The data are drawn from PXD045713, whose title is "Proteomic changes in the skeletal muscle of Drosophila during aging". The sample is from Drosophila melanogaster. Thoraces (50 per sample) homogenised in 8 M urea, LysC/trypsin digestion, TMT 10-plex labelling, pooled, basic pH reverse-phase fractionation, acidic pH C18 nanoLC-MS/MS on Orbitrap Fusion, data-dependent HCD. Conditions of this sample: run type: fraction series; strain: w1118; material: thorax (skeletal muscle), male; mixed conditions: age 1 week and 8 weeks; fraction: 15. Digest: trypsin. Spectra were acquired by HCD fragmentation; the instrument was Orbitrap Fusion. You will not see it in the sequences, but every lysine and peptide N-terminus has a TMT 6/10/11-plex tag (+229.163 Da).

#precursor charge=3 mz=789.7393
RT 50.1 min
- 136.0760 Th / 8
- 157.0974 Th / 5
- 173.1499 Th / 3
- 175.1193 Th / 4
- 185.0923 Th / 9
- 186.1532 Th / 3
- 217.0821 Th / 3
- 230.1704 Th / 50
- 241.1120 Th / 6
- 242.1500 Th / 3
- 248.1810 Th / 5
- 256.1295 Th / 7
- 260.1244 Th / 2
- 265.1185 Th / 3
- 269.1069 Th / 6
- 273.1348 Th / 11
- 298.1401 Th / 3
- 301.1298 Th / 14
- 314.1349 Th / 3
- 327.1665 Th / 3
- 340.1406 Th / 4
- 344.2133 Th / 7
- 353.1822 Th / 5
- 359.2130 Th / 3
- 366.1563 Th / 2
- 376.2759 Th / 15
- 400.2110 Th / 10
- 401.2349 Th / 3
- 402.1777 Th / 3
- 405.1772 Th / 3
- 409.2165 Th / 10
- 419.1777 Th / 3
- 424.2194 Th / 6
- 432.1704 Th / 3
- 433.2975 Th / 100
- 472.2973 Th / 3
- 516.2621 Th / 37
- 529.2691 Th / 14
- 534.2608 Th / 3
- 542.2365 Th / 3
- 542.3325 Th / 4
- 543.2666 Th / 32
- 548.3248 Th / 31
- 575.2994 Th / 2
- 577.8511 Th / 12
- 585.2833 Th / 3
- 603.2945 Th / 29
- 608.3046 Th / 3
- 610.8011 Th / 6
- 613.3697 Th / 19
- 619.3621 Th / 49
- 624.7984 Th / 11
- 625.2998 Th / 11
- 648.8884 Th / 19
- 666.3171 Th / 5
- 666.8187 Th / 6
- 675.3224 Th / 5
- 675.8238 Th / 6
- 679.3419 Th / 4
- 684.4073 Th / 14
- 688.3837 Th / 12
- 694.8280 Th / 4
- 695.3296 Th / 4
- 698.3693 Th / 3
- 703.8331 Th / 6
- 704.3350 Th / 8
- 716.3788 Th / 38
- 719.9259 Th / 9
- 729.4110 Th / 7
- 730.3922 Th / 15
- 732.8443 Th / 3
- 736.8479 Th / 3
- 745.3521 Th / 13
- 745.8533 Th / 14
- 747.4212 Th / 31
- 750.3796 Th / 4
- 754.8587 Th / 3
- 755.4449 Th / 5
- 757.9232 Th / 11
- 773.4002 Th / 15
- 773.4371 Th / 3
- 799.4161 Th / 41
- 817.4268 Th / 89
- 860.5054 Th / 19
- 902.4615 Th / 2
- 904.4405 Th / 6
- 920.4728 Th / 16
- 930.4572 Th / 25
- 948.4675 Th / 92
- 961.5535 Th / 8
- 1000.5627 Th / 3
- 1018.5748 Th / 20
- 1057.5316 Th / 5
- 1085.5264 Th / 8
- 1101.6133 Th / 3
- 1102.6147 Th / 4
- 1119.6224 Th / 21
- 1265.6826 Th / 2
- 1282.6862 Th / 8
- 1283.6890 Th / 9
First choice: NGDSLTMHYTGTLQADGK 0.99
Modified residues: only the fixed ones
Theoretical neutral mass: 2366.1942 Da
Error: +0.8 ppm
Share of listed intensity explained: 79%
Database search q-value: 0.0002
Measured neutral mass: 2366.196 Da
Order not fixed by the main ion series: none
Annotated peaks: 433.30 (y2); 948.47 (b7); 817.43 (b6); 230.17 (cleaved tag); 619.36 (y4); 799.42 (b6-H2O); 716.38 (b5); 516.26 (b3); 543.27 (b8++); 548.32 (y3); 747.42 (y5); 603.29 (b4); 930.46 (b7-H2O); 1119.62 (y9); 1018.57 (y8); 860.51 (y6); 920.47 (a7); 730.39 (y5-NH3); 376.28 (y1); 301.13 (internal HY); 745.85 (b12-H2O++ isotope); 745.35 (b12-H2O++); 688.38 (a5); 625.30 (b9++ isotope); 624.80 (b9++); 273.13 (internal HY-CO); 1283.69 (y10 isotope); 1282.69 (y10); 961.55 (y7); 1085.53 (b8); 136.08 (immonium Y); 704.34 (b11++ isotope); 344.21 (b1); 729.41 (y5-H2O); 703.83 (b11++); 675.82 (b10++ isotope); 241.11 (internal MH-CO); 666.82 (b10-H2O++ isotope); 269.11 (internal MH); 666.32 (b10-H2O++); 1057.53 (a8); 675.32 (b10++); 695.33 (b11-H2O++ isotope); 694.83 (b11-H2O++); 1102.61 (y9-H2O isotope); 585.28 (b4-H2O); 1101.61 (y9-H2O); 1000.56 (y8-H2O); 265.12 (internal YT); 698.37 (b5-H2O); 401.23 (b2); 534.26 (b8-H2O++); 242.15 (internal LQ); 402.18 (internal HYT); 432.17 (internal MHY); 260.12 (internal TGT); 575.30 (a4)